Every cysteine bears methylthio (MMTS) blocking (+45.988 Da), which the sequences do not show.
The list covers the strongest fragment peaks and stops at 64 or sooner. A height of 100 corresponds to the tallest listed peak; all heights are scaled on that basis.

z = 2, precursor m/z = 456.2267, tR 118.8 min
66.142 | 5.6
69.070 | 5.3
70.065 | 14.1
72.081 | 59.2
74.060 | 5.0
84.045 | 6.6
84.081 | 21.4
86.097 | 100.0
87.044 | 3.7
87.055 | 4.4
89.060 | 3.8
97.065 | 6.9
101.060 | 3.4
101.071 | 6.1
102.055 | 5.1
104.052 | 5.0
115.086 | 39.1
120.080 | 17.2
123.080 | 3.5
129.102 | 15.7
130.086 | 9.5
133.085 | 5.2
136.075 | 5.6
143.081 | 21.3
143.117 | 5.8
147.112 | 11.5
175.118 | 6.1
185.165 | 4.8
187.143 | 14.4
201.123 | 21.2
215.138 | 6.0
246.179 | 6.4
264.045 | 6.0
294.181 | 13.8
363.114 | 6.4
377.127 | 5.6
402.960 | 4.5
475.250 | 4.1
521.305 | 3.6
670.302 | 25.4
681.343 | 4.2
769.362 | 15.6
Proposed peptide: AAVCNIFK, firm, 99%
Formula: C40H66N10O10S2
Calculated mass: 910.4405 Da
Matched intensity: 67%
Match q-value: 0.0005
Protein match: tRNA pseudouridine(38/39) synthase (DEG1, P31115)
Protein positions: 378-385
Taxon: Saccharomyces cerevisiae
Order taken from the database: N5-I6
Peak assignments:
immonium V 72.081
immonium K-NH3 84.081
immonium L/I 86.097
immonium N 87.055
a2 115.086
immonium F 120.080
y1-H2O 129.102
y1-NH3 130.086
b2 143.081
y1 147.112
int. CN 264.045
y2 294.181
int. VCN 363.114
int. CNI 377.127
y4 521.305
y5 670.302

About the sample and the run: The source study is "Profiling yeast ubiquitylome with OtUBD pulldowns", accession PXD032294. Source organism: Saccharomyces cerevisiae. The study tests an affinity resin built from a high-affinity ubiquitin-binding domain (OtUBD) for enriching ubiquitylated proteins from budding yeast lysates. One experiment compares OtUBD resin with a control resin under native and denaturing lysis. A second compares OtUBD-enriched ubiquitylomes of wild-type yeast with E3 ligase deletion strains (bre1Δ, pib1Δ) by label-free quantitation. Recorded for this sample: material: whole cell lysate, affinity pulldown eluate; medium: YPD; time: mid-exponential phase. The enzyme used for digestion was trypsin. Measured on Q Exactive.